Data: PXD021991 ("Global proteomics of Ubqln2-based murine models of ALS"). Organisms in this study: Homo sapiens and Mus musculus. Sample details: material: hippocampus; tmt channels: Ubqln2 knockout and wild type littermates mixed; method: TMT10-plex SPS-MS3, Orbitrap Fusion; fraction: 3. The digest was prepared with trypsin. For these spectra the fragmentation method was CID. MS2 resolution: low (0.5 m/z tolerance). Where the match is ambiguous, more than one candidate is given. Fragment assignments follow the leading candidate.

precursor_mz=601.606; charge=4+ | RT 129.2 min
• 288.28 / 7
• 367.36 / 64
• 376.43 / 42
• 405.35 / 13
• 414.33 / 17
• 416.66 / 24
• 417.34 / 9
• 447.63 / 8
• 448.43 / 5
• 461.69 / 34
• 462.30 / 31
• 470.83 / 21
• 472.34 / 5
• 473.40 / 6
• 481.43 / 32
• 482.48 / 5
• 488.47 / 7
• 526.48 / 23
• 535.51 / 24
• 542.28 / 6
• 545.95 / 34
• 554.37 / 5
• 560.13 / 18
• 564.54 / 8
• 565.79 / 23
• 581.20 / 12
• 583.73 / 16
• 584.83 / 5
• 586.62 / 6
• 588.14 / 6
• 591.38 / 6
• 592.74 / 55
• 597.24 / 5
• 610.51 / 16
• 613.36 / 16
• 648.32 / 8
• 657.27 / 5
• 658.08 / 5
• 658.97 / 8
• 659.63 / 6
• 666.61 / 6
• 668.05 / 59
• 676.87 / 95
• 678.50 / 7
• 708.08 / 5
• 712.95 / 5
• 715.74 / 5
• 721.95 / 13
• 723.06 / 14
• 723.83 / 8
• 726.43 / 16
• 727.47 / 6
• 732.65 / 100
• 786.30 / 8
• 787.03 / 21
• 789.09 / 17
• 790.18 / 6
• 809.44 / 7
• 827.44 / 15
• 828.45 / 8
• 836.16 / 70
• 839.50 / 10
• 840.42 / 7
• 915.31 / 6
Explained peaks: 376.43 = y(1) | 367.36 = y(2)++ | 481.43 = y(4)++ | 545.95 = y(5)++ | 610.51 = y(6)++ | 668.05 = y(7)++ | 732.65 = y(8)++ | 789.09 = y(9)++ | 839.50 = y(10)++ | 560.13 = y(10)+++ | 542.28 = b(3) | 613.36 = b(4) | 726.43 = b(5) | 827.44 = b(6) | 470.83 = b(7)++ | 535.51 = b(8)++ | 592.74 = b(9)++ | 721.95 = b(11)++ | 786.30 = b(12)++ | 836.16 = b(13)++ | 658.97 = y(7)-H2O++ | 809.44 = b(6)-H2O | 461.69 = b(7)-H2O++ | 648.32 = b(10)-H2O++ | 526.48 = b(8)-H2O++ or y(9)+++ | 727.47 = b(5) 13C | 828.45 = b(6) 13C
Peptide: (+229.16)-QLAALTLEDEEEVK(+229.16)K(+229.16)
Confidence: 99%
Next best: none
Elemental formula: C98[13C]12H186N21[15N]3O34
Theoretical neutral mass: 2402.3877 Da
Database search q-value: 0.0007
Measured neutral mass: 2402.395 Da
Stretches of unproven order: Q1-A3